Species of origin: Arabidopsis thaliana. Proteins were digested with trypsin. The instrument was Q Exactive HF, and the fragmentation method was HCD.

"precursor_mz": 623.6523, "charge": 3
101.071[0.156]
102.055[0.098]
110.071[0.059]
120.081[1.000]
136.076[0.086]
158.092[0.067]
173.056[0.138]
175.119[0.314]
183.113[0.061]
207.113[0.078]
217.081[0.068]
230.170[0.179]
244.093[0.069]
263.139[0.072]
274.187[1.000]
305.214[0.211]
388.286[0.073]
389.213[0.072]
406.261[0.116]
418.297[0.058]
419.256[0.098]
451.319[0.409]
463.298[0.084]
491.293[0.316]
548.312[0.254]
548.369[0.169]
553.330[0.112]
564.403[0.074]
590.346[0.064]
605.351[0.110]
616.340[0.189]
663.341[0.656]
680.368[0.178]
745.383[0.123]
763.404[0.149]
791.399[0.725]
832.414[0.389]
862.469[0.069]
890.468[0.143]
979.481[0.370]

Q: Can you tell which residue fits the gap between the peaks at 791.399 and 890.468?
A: The two peaks differ by 99.069; this matches valine (V), residue mass 99.068.

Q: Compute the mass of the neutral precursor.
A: (m/z − 1.00728) × 3 = 1867.935 Da.

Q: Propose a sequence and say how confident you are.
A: {"(tmtpro)-WGDQVFSENLDVR": "99%"}

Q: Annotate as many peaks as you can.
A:
  175.119 y1
  274.187 y2
  389.213 y3
  616.340 y5
  745.383 y6
  832.414 y7
  979.481 y8
  491.293 b1
  548.312 b2
  663.341 b3
  791.399 b4
  890.468 b5
  158.092 y1-NH3
  463.298 a1
  763.404 a4
  862.469 a5
  173.056 internal-GD
  217.081 internal-SE
  244.093 internal-DQ
  101.071 imm(Q)
  102.055 imm(E)
  120.081 imm(F)
  305.214 whole tag

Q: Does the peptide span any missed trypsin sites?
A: Missed sites: 0.

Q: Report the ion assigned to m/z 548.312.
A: mz=548.312; ion=b2; description=the first 2 residues (WG), charge 1+